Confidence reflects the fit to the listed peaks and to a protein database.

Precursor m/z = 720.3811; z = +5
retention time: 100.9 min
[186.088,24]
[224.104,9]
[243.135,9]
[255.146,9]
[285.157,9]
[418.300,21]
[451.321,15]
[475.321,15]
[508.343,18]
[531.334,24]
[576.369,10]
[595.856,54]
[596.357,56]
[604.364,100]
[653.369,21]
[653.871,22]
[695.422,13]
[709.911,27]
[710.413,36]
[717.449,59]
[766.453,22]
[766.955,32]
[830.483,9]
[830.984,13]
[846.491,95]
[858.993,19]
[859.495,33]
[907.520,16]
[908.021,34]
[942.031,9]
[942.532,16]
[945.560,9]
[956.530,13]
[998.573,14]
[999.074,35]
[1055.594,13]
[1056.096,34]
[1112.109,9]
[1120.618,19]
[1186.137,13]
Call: (+304.21)-IGELEVGQMENIS(+79.97)PGQIIDEPIRPVNIPR (prob. 98%)
Elemental formula: C148[13C]7H259N40[15N]2O51PS; Theoretical neutral mass: 3596.8598 Da; Precursor mass error: +2.6 ppm; Bond coverage: 15 of 28; Protein match: Unconventional myosin-Va (Myo5a, Q99104); Protein positions: 1438-1466; Species: Mus musculus; Observed mass: 3596.869 Da
Explained peaks:
604.364  b3
846.491  b5
717.449  b4
596.357  y10++ M+1
595.856  y10++
710.413  y12++ M+1
908.021  y16++ M+1
859.495  y15++ M+1
766.955  y13++ M+1
709.911  y12++
531.334  y9++
186.088  int GQ
653.871  y11++ M+1
766.453  y13++
653.369  y11++
418.300  b1
858.993  y15++
942.532  y17-H3PO4++ M+1
907.520  y16++
475.321  b2
998.573  y18-H3PO4++
830.984  y14++ M+1
695.422  y6
1055.594  y19-H3PO4++
576.369  a3
830.483  y14++
255.146  y2-NH3
243.135  int EL
285.157  int VGQ
942.031  y17-H3PO4++
945.560  b6

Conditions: Material from Mus musculus was analysed. The peptides come from proteins digested with trypsin. Precursor fragmentation: HCD.